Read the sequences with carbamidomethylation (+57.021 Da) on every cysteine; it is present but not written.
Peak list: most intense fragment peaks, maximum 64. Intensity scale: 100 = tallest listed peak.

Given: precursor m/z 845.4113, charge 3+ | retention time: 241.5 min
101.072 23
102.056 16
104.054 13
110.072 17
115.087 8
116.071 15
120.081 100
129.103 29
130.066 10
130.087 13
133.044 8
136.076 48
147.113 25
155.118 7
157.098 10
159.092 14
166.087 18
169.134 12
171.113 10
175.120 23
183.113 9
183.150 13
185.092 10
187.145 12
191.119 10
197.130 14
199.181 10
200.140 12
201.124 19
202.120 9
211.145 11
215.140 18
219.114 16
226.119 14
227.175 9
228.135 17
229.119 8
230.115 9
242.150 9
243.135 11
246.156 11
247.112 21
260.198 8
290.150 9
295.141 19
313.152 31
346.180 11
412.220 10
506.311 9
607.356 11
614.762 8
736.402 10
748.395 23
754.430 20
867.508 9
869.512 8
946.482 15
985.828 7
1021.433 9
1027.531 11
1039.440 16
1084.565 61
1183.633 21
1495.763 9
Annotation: y1 +R = 175.120, y2 +A = 246.156, y4 +FL = 506.311, y5 +T = 607.356, y6 +F = 754.430, y7 +L = 867.508, y8 +C = 1027.531, y9 +G = 1084.565, y10 +V = 1183.633, y13 +PSQ = 1495.763, y13++ = 748.395, b2 +VM[Oxidation] = 247.112, b3 +V = 346.180, b9 = 1039.440, b2-CH4SO = 183.113, b9-H2O = 1021.433, a2 = 219.114, internal-PSQ-H2O = 295.141, internal-PSQ = 313.152, internal-PSQV = 412.220, immonium Q = 101.072, immonium E = 102.056, immonium M = 104.054, immonium F = 120.081, immonium C(cam) = 133.044
Best match: VM[Oxidation]VENSDFTPSQVGCLFTFLAR
How sure: confident
Modifications: oxidation on M2; Formula: C112H172N28O35S2; Explained intensity: 50%; Cleavages seen: 12 of 21; Source protein: Vacuolar protein sorting-associated protein 8 homolog (VPS8, Q8N3P4); Species: Homo sapiens

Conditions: Species sampled: Homo sapiens. Sample conditions: material: cell line; strain: TOV112D. Protease used: trypsin. Frag. method: HCD.